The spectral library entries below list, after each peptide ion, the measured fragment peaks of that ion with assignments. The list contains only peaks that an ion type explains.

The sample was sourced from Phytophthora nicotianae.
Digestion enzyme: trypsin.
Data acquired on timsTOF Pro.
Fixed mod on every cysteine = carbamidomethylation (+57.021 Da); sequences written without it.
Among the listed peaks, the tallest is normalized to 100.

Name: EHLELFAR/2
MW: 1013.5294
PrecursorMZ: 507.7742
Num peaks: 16
239.114 2 a_2
249.100 5 b_2-18
267.111 9 b_2
356.222 2 LEL internal
362.184 6 b_3-18
376.204 2 y_3-17
380.194 6 b_3
393.225 1 y_3
491.226 8 b_4-18
604.317 5 b_5-18
622.327 3 b_5
635.353 56 y_5
730.425 2 y_6-18
748.440 100 y_6
885.486 27 y_7
1014.540 16 prec
Confidence in the match: confident

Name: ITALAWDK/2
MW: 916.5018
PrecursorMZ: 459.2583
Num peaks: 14
262.144 2 y_2
268.164 2 b_3-18
286.180 2 b_3
302.112 1 WD internal
373.154 3 AWD internal
442.247 1 ALAW internal
448.220 13 y_3
486.240 2 LAWD internal
519.258 27 y_4
632.342 22 y_5
638.367 1 b_6-18
703.379 99 y_6
786.414 6 y_7-18
804.428 100 y_7
Confidence in the match: confident

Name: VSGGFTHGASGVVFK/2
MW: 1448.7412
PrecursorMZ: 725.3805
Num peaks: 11
294.184 1 y_2
686.326 1 b_7
764.433 3 y_8
901.491 3 y_9
1002.542 2 y_10
1057.507 3 b_12
1156.580 2 b_13
1263.673 3 y_13
1303.653 1 b_14
1350.680 6 y_14
1449.752 100 prec
Confidence in the match: confident

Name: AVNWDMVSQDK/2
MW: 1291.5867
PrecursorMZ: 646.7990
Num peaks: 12
453.222 7 b_4-18
477.235 12 y_4
552.735 8 y_9-18^2
569.228 9 b_5-17
576.296 12 y_5
707.341 33 y_6
717.305 5 b_6
799.338 7 b_7-17
822.367 100 y_7
1008.453 81 y_8
1122.498 95 y_9
1204.543 10 y_10-17
Confidence in the match: confident

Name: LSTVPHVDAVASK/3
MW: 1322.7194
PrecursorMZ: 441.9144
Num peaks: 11
449.218 3 PHVD internal
475.291 2 y_5
520.253 4 PHVDA internal
590.312 11 y_6
689.392 18 y_7
826.444 24 y_8
906.472 3 y_9-17
923.498 100 y_9
1022.562 11 y_10
1123.606 9 y_11
1210.652 37 y_12
Confidence in the match: confident

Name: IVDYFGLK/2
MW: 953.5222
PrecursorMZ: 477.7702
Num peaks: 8
260.197 1 y_2
317.221 2 y_3
426.167 1 DYF internal
464.288 7 y_4
627.352 9 y_5
677.326 2 b_6-18
742.380 100 y_6
841.446 67 y_7
Confidence in the match: confident